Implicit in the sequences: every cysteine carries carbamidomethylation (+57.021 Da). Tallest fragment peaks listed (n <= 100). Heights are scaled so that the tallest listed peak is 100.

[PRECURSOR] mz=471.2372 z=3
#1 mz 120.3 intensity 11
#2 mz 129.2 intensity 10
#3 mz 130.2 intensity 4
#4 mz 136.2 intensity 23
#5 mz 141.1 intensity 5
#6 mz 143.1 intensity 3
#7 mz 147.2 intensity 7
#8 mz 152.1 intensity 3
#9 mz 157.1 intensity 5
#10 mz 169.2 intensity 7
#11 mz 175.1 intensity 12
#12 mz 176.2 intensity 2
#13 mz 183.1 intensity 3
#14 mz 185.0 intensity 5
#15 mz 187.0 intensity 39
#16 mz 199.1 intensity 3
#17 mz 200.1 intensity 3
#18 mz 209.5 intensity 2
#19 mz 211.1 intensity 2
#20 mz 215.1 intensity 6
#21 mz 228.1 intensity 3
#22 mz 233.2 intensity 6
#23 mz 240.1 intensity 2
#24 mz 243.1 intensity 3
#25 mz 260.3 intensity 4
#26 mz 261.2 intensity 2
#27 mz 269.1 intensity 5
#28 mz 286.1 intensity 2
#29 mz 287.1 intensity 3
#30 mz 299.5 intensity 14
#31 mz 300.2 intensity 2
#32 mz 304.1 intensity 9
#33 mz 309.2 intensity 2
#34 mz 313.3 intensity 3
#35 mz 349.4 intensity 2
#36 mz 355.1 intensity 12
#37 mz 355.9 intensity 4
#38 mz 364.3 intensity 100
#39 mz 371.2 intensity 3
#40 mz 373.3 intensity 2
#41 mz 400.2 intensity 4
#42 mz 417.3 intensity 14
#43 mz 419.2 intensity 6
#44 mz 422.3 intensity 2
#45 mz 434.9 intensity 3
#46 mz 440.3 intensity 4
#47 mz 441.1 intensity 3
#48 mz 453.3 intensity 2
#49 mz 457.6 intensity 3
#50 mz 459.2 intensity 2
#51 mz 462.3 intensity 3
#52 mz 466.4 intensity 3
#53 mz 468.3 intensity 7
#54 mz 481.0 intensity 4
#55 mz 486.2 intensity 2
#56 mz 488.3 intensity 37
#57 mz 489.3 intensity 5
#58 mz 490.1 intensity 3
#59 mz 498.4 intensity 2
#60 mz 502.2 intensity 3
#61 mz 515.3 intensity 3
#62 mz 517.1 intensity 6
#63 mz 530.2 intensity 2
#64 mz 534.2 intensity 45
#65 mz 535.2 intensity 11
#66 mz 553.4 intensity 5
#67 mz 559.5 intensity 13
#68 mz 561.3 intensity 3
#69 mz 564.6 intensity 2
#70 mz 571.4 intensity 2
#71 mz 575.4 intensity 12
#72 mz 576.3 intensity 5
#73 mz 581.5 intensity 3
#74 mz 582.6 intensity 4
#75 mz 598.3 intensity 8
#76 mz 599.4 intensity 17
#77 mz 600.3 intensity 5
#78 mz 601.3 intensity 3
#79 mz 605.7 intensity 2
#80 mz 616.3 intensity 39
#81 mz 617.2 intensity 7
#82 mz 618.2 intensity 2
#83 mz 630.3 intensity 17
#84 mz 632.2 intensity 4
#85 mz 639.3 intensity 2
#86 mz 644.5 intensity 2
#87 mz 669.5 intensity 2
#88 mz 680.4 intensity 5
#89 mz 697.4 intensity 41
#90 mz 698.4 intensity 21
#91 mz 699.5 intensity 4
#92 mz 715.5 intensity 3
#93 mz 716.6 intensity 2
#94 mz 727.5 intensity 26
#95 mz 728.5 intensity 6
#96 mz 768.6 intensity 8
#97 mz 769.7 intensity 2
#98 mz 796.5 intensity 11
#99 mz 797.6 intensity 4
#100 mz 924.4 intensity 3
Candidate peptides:
1) RFDDYVQALER (0.99)
Molecular formula: C62H94N18O20; Monoisotopic mass: 1410.6892 Da; Precursor error: +0.4 ppm; Matched intensity: 37%; Bond coverage: 7 of 10; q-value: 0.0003; Taxon: Methylorubrum extorquens; Neutral mass: 1410.690 Da; Order taken from the database: R1-D3, L9-E10
Peak assignments: 129.2 (a1), 136.2 (Imm-Y), 175.1 (y1), 304.1 (y2 or b2), 417.3 (y3), 419.2 (b3), 488.3 (y4), 489.3 (y4 isotope), 534.2 (b4), 535.2 (b4 isotope), 598.3 (y5-H2O), 616.3 (y5), 617.2 (y5 isotope), 697.4 (b5), 698.4 (b5 isotope), 715.5 (y6), 716.6 (y6 isotope), 924.4 (b7)

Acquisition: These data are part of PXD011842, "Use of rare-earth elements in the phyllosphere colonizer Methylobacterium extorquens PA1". The sample analysed here came from Methylorubrum extorquens PA1. Recorded for this sample: strain: PA1; material: bacterial cells. Digestion: trypsin. How were the spectra acquired? On Orbitrap Fusion, using HCD. Fragment masses are of low resolution, good to about 0.5 m/z.